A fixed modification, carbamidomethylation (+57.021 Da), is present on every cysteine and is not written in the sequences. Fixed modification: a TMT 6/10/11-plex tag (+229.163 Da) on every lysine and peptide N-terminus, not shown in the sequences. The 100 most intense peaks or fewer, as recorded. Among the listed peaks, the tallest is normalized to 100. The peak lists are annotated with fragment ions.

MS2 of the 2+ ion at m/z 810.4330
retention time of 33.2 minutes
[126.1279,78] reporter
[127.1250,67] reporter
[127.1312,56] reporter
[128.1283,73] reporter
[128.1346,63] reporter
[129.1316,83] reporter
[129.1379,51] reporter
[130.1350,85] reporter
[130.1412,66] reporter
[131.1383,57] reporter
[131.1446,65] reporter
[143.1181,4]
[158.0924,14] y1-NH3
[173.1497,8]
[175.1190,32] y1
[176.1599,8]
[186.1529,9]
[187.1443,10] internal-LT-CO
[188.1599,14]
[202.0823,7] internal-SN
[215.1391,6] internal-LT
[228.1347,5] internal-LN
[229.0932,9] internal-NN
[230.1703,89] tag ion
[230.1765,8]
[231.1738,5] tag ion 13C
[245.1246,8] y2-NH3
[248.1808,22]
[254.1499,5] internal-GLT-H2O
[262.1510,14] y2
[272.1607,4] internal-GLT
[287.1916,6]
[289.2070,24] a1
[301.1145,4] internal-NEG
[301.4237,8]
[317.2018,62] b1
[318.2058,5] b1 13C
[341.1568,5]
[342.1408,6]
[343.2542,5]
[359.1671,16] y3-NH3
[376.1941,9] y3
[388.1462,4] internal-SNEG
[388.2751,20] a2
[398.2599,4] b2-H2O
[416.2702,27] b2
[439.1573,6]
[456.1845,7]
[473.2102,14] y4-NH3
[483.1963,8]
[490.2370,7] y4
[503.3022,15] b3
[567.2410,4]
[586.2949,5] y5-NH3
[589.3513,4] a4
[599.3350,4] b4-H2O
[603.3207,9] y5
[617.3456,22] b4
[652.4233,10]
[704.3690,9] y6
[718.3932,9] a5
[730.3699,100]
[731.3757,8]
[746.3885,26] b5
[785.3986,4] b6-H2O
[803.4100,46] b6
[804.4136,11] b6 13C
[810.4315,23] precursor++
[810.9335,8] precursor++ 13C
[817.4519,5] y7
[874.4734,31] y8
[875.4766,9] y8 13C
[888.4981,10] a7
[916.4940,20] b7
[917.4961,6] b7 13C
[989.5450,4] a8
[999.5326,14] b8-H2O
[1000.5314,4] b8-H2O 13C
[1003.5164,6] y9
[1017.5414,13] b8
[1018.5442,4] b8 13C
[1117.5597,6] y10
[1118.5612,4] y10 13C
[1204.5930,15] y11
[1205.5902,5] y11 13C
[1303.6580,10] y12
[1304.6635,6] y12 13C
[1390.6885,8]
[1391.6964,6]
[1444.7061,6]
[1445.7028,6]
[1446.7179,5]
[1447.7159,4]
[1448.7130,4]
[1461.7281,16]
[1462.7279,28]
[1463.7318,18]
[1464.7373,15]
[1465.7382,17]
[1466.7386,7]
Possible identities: {"SVSNEGLTLNNSR": 0.99}
Precursor mass error: +2.3 ppm | Matched intensity: 80% | Cleavages seen: 12 of 12 | Source protein: Calmodulin-regulated spectrin-associated protein 2 (Camsap2, Q8C1B1) | Position in protein: 437-449 | Organism: Mus musculus | Residues whose order the peaks leave open: none

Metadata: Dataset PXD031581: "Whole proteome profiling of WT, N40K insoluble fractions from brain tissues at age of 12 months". The sample analysed here came from Mus musculus. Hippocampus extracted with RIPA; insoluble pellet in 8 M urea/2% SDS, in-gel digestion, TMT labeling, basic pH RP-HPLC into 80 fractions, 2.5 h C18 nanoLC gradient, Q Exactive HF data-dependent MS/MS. Sample conditions: run type: fraction series; material: hippocampus; time: 12 months of age; extract: RIPA-insoluble fraction (8 M urea, 2% SDS); tmt mix: wild type and N40K transgenic; fraction: 36. The protease here was trypsin. The peptide ions were fragmented by HCD; the mass spectrometer was Q Exactive HF.